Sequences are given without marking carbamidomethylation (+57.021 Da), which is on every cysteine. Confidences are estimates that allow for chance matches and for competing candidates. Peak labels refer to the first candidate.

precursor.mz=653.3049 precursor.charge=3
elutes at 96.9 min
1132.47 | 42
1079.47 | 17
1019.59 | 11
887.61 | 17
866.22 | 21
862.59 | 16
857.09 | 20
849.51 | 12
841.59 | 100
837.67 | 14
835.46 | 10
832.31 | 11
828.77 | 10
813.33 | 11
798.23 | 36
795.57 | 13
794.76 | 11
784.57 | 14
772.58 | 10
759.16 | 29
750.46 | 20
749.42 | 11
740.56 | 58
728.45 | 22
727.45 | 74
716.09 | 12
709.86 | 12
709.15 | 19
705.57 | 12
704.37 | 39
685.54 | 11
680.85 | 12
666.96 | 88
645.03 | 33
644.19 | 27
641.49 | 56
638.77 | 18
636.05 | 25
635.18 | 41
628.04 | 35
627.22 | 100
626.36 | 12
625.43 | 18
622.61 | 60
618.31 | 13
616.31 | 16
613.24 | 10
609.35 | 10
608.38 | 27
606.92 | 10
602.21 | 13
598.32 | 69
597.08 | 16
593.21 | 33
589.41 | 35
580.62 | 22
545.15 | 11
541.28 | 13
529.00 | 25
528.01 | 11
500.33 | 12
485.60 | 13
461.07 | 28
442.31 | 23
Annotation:
mz,ion
442.31,y4
541.28,y5 +V
598.32,y6 +G
727.45,y7 +E
529.00,y10^2 +DDV
685.54,y13^2 +DPT
589.41,b6
704.37,b7 +D
1132.47,b11
616.31,b12^2 +V
680.85,b13^2 +E
759.16,b15^2 +GV
887.61,b18^2 +DAA
500.33,b5-H2O or b10-H2O^2
705.57,b7+i
728.45,y7+i
Candidate peptides:
  LGFAEADPTDDVEGVDAAR(+10.01) (good)
Mods: a heavy SILAC label on R19; Mass error: -0.6 ppm; Intensity explained: 27%; Bond coverage: 9 of 18; Measured neutral mass: 1956.893 Da

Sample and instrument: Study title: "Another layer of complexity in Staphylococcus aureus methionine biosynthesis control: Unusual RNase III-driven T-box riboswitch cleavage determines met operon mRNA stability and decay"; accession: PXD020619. The sample was taken from Staphylococcus aureus subsp. aureus str. Newman. The digest was prepared with trypsin. Acquired with CID fragmentation. Fragment tolerance: 0.5 m/z.